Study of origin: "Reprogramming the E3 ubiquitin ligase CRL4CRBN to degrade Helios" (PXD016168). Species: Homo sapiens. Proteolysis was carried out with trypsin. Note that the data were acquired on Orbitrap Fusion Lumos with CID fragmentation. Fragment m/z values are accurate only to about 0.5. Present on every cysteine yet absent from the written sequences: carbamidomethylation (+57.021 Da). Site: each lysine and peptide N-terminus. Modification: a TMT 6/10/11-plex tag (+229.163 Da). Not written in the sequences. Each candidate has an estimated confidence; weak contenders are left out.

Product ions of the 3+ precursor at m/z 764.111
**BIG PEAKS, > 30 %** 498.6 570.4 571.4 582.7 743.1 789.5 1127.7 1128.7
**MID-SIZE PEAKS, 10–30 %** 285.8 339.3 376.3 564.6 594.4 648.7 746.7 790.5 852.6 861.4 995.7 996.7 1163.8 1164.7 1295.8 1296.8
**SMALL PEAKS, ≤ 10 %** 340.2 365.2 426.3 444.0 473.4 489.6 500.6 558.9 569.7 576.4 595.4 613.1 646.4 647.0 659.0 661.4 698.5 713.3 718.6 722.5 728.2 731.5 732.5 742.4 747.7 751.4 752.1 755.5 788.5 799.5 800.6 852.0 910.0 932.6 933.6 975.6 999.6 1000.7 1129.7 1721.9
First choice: TATGTQPLQPAPVTQPPK - 99%
Chemical formula: C97[13C]8H174N24[15N]2O30
Calculated mass: 2289.3098 Da
Share of listed intensity explained: 60%
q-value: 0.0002
Protein's organism: Homo sapiens
Order not fixed by the main ion series: T1-T5, P7-L8, P12-V13
Peak identities:
- y3²⁺, 285.8
- y1, 376.3
- y2, 473.4
- y7²⁺, 498.6
- b9²⁺, 564.6
- y3, 570.4
- y3 isotope, 571.4
- y9²⁺, 582.7
- b10²⁺, 613.1
- y10²⁺, 646.4
- b11²⁺, 648.7
- b5, 661.4
- y4, 698.5
- b13²⁺, 746.7
- y12²⁺, 751.4
- b6, 789.5
- b6 isotope, 790.5
- y5, 799.5
- y5 isotope, 800.6
- b15-H2O²⁺, 852.0
- b15²⁺, 861.4
- y7, 995.7
- b8, 999.6
- b9, 1127.7
- y9, 1163.8
- b11, 1295.8